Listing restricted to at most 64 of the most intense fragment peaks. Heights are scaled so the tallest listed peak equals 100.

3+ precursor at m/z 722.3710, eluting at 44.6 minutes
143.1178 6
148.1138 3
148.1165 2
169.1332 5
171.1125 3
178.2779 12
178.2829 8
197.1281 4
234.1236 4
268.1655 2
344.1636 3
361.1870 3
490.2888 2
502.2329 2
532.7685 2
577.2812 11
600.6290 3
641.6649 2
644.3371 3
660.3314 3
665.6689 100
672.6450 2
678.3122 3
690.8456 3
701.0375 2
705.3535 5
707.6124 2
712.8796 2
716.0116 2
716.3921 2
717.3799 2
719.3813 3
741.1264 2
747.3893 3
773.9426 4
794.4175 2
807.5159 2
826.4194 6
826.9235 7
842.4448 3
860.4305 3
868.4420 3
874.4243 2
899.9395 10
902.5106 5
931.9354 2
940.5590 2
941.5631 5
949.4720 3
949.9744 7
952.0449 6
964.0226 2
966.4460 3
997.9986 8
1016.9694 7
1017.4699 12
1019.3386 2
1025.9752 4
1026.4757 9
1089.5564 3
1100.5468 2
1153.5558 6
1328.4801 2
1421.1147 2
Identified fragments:
| m/z | ion |
|---|---|
| 143.1178 | a2+ |
| 171.1125 | b2+ |
| 268.1655 | b3+ |
| 577.2812 | y10++ |
| 665.6689 | y18+++ |
| 690.8456 | y12++ |
| 701.0375 | prec-CH4SO+++ |
| 747.3893 | y13++ |
| 794.4175 | y15-CH4SO++ |
| 826.4194 | y15++ |
| 826.9235 | y15++ isotope |
| 899.9395 | y16++ |
| 949.4720 | y17++ |
| 949.9744 | y17++ isotope |
| 997.9986 | y18++ |
| 1089.5564 | y10-CH4SO+ |
| 1153.5558 | y10+ |
Suggested sequence: GLPVM[+15.9949]SAINLPAM[+15.9949]TKDEFAK
Probability correct: 90%
Calculated mass: 2164.0908 Da
Mass error: +0.2 ppm
Order not fixed by the main ion series: G1-L2, S6-A7, N9-L10, P11-K20

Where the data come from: Taxonomy: Bacillus subtilis subsp. subtilis str. 168. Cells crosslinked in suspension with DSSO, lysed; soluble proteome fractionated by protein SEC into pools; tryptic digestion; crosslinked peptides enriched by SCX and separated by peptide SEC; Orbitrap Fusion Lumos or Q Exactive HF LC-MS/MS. Conditions of this sample: strain: 168; material: cells, soluble proteome; treatment: in-cell crosslinking with DSSO; extract: crosslinked peptides enriched by cation exchange and size exclusion chromatography. Enzyme used for proteolysis: trypsin. Source instrument: Orbitrap Fusion Lumos.